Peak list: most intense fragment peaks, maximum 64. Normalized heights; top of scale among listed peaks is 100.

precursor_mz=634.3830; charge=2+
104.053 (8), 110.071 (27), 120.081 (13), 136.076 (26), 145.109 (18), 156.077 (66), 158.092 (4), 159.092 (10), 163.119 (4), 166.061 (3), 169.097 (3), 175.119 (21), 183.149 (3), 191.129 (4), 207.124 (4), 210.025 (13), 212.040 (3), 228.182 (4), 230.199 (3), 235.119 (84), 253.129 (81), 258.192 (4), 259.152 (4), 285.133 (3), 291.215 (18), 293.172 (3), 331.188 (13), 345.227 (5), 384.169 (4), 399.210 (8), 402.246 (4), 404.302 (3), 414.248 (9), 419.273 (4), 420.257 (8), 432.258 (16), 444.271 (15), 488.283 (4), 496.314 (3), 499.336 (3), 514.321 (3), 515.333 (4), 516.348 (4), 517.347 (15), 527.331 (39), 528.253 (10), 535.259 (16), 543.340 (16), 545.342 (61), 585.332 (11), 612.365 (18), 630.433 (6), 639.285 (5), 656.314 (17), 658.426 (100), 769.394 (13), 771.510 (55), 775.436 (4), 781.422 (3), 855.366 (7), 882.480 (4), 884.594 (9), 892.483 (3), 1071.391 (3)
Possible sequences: {"(itraq4)-LSSLIILMPH": "almost certain, 99%"}
Modifications: an iTRAQ 4-plex tag on the N-terminus; Mass error: +1.8 ppm; Backbone bonds with an ion: 9 of 9; Protein: Serpin H1 (Serpinh1, P19324); Measured neutral mass: 1266.751 Da; Stretches of unproven order: none
Fragment assignments: 104.053 [Imm-M], 110.071 [Imm-H], 145.109 [cleaved tag], 156.077 [y1], 230.199 [a1], 235.119 [y2-H2O], 253.129 [y2], 258.192 [b1], 345.227 [b2], 384.169 [y3], 414.248 [b3-H2O], 432.258 [b3], 517.347 [a4], 527.331 [b4-H2O], 545.342 [b4], 630.433 [a5], 658.426 [b5], 771.510 [b6], 884.594 [b7]

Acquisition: Sampled organism(s): Mus musculus. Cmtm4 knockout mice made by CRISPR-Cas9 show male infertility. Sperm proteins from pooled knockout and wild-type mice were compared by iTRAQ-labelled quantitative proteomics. Enzyme: trypsin. Instrument of acquisition: Q Exactive.